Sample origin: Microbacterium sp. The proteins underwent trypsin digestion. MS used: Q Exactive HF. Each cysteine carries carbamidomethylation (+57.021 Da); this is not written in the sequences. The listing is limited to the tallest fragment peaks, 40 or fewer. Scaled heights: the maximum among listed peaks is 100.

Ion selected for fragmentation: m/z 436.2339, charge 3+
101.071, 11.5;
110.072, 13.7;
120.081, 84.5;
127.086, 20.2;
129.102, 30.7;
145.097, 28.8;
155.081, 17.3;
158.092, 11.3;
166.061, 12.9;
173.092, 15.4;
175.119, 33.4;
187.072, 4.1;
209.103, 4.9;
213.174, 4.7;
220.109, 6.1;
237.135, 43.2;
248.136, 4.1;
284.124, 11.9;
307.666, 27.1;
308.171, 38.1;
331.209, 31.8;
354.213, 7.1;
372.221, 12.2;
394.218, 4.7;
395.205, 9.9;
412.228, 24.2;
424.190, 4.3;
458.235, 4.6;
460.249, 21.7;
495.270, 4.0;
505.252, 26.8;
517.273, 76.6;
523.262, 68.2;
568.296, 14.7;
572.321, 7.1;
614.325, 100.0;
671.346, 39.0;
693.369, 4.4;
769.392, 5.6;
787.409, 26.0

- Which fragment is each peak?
  y1 (175.119), y3 (331.209), y4 (460.249), y5 (517.273), y6 (614.325), y6++ (307.666), y7 (671.346), b2 (237.135), b3 (308.171), b4 (395.205), b5 (523.262), b7 (693.369), y1-NH3 (158.092), b5-H2O (505.252), a5 (495.270), int GP-CO (127.086), int GP (155.081), int GE (187.072), int HA (209.103), int PGE (284.124), Imm-Q (101.071), Imm-H (110.072)

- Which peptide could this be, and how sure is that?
  VHASQLGPGEGVR
Assignment confidence: 99%
Next best: none found